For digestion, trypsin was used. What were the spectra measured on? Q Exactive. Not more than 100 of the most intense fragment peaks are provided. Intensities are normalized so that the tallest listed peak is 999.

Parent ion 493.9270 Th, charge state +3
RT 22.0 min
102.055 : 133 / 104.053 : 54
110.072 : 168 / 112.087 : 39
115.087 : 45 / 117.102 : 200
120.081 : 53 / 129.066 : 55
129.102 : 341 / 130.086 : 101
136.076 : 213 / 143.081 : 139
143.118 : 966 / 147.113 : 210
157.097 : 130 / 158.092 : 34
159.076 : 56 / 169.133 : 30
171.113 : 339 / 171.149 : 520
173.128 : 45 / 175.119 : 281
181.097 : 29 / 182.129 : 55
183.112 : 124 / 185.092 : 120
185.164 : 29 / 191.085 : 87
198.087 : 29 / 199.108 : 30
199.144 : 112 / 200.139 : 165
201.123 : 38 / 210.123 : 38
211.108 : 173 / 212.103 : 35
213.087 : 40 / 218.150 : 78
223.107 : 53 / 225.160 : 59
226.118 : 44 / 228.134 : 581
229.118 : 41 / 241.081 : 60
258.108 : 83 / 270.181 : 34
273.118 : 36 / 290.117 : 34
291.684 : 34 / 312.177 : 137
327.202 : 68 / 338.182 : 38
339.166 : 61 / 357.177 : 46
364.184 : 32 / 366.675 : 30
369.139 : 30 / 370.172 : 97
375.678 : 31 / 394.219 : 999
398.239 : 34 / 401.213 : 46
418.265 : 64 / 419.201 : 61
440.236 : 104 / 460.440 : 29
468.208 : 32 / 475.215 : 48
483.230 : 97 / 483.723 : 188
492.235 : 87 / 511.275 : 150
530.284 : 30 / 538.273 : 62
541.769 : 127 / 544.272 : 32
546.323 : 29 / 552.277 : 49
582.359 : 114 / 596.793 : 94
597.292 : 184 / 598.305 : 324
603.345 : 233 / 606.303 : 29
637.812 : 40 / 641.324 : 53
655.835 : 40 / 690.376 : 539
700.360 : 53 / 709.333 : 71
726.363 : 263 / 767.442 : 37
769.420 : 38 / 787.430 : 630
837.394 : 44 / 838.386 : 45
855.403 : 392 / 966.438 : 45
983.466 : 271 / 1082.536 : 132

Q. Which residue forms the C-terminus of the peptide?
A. R = arginine.

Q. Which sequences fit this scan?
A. {"GIVQVQEQSAQHR": "99%"}

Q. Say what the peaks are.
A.
imm E: 102.055
imm H: 110.072
imm R-NH3: 112.087
a2: 143.118
y1-NH3: 158.092
b2: 171.113
y1: 175.119
b3: 270.181
y2: 312.177
internal VQV: 327.202
internal VQE-H2O: 339.166
internal VQE: 357.177
b4: 398.239
y7-H2O++: 419.201
y3: 440.236
y8-H2O++: 483.230
y8-NH3++: 483.723
y8++: 492.235
y4: 511.275
y9++: 541.769
y10-H2O++: 596.793
y10-NH3++: 597.292
y5: 598.305
y6-NH3: 709.333
y6: 726.363
y7-H2O: 837.394
y7-NH3: 838.386
y7: 855.403
y8-NH3: 966.438
y8: 983.466
y9: 1082.536

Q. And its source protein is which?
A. TBC1 domain family member 23 (TBC1D23, A0A671W6L2), residues 34 to 46.

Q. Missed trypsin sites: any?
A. No.

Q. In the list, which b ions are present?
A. b2, b3 and b4.